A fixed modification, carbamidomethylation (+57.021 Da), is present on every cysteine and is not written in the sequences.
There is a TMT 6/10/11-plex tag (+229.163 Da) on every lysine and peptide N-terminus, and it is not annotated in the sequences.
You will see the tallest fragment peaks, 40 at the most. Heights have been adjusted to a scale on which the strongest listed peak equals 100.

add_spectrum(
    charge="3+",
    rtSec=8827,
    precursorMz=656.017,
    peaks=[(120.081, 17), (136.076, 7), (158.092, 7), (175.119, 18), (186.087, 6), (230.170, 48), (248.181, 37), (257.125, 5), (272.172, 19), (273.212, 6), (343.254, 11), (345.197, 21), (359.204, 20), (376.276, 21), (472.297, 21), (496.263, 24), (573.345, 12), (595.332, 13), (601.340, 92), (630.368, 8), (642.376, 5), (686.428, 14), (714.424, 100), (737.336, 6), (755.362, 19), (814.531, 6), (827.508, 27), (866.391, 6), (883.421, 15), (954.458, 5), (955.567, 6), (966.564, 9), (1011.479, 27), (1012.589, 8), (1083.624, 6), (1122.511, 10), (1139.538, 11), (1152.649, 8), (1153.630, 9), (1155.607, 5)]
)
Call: LEELIQGAQCVHSPR (prob. 99%)
Formula: C81[13C]4H141N24[15N]O26S; Monoisotopic mass: 1965.0305 Da; Explained intensity: 77%; Protein: Superkiller complex protein 2 (SKIC2, Q15477); Position in protein: 1005-1019; Observed mass: 1965.029 Da; Order taken from the database: none
What each peak is: 714.424 (b4); 601.340 (b3); 230.170 (tag ion); 827.508 (b5); 1011.479 (y9); 496.263 (y4); 472.297 (b2); 359.204 (y3); 755.362 (y6); 272.172 (y2); 175.119 (y1); 883.421 (y7); 686.428 (a4); 595.332 (y5); 573.345 (a3); 1139.538 (y10); 343.254 (b1); 1122.511 (y10-NH3); 1012.589 (b7); 158.092 (y1-NH3); 1083.624 (b8); 955.567 (b6); 866.391 (y7-NH3); 186.087 (QG internal); 954.458 (y8); 257.125 (QGA internal)

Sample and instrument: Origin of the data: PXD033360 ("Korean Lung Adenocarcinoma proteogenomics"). Taxonomy: Homo sapiens. The sample: material: lung tissue; clinical group: never-smoker lung adenocarcinoma without EGFR or ALK alteration; extract: tryptic peptides, high-pH reversed-phase fraction, global proteome; fraction: 7. Cleaved with trypsin. The fragmentation method was HCD, and the measurements were made on Q Exactive.